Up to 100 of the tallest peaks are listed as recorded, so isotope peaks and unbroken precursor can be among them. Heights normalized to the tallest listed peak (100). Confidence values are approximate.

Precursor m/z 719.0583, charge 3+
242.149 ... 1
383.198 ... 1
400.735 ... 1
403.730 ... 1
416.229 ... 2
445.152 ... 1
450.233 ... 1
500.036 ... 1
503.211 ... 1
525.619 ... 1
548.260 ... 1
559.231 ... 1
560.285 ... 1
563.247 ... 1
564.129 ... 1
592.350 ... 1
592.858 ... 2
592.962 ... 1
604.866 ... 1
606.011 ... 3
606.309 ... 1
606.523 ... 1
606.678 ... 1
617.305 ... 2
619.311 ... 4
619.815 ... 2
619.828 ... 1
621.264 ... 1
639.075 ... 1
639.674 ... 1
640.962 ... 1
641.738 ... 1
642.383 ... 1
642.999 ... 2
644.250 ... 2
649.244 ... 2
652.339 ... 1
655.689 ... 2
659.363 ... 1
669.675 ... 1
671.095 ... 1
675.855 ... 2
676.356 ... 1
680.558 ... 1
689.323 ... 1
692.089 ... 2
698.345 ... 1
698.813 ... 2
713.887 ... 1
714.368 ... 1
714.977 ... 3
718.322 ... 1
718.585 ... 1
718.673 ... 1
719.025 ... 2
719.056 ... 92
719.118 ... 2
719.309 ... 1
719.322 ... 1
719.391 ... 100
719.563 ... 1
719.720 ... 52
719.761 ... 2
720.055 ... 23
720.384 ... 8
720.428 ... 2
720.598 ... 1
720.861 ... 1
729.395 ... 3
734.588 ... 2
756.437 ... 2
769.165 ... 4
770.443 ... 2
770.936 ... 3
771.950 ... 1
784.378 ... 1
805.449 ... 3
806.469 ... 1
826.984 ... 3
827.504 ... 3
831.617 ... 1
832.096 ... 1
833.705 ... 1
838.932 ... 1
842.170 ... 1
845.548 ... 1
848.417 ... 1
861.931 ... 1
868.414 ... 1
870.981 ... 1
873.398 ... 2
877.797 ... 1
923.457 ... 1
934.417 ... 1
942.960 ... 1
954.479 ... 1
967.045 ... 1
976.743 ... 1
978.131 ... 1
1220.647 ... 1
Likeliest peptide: [Gln->pyro-Glu]-QVEYLINEKHIYLLPSGR [90%]
Modified residues: cyclisation to pyroglutamate on the N-terminus
Molecular formula: C100H155N25O28
Calculated monoisotopic mass: 2154.1473 Da
Matched intensity: 29%
From protein: Aspartate aminotransferase, cytoplasmic (GOT1, P33097)
Protein's organism: Bos taurus
Annotation:
y4: 416.229
b4: 503.211
y10^2+: 592.350
y15^3+: 606.011
b10^2+: 619.311
b10^2+ isotope: 619.815
y6: 642.383
b11^2+: 675.855
b11^2+ isotope: 676.356
y12^2+: 713.887
prec^3+: 719.056
b6: 729.395
y13^2+: 770.443
y7: 805.449
y14^2+: 826.984

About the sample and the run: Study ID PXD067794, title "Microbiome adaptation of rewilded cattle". This sample is of Bos taurus origin. The protein sample was treated with trypsin for digestion. Instrument: timsTOF Pro.